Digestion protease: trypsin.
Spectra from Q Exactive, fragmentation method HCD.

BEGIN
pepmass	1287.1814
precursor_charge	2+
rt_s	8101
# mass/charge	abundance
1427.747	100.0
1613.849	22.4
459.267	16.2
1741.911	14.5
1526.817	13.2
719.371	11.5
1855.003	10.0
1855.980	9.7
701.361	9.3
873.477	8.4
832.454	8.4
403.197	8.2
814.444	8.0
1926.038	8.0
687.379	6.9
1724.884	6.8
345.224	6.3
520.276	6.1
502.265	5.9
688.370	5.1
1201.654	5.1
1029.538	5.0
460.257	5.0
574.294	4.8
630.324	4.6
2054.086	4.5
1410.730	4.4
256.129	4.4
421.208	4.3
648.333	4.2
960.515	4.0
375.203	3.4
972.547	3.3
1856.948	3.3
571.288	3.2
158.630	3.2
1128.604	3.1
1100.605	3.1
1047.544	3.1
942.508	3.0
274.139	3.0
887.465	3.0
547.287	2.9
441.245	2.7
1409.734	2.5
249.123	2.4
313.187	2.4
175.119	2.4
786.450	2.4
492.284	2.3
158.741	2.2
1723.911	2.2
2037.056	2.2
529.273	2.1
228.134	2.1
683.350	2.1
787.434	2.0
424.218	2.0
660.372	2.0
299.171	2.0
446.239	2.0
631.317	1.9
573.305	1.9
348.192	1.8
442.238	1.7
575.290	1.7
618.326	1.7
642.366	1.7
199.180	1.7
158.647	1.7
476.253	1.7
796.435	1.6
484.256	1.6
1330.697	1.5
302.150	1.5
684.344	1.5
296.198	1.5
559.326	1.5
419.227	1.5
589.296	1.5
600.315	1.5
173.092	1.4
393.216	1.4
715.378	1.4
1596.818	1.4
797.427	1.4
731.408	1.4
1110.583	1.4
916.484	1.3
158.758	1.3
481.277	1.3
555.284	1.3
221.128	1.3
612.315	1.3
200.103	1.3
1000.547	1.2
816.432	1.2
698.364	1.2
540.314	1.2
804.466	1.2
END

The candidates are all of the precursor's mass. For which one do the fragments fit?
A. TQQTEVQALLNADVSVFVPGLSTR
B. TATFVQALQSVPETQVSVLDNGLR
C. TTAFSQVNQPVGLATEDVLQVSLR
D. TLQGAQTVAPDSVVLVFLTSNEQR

Choice B, TATFVQALQSVPETQVSVLDNGLR.

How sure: 99%
Annotated peaks: y13 1427.747; y15 1613.849; y4 459.267; y16 1741.911; y14 1526.817; b7 719.371; y17 1855.003; b7-H2O 701.361; y8 873.477; b8 832.454; b4-H2O 403.197; b8-H2O 814.444; y18 1926.038; y6 687.379; y16-NH3 1724.884; y3 345.224; b5 520.276; b5-H2O 502.265; y11 1201.654; b10-H2O 1029.538; y5 574.294; b6-H2O 630.324; y19 2054.086; y13-NH3 1410.730; b3-H2O 256.129; b4 421.208; b6 648.333; b9 960.515; int(FVQ) 375.203; y9 972.547; b11-H2O 1128.604; y10 1100.605; b10 1047.544; b9-H2O 942.508; b3 274.139; int(QALQ) 441.245; y13-H2O 1409.734; int(TF) 249.123; int(QAL) 313.187; y1 175.119; y7 786.450; a5 492.284; y16-H2O 1723.911; y19-NH3 2037.056; int(VQ) 228.134; int(VQA) 299.171; int(FVQA) 446.239; int(TFV) 348.192; y4-NH3 442.238; int(TFVQ) 476.253; y12 1330.697; int(ATFV) 419.227; b2 173.092; a4 393.216; y15-NH3 1596.818; int(TF-CO) 221.128; int(QA) 200.103; a8 804.466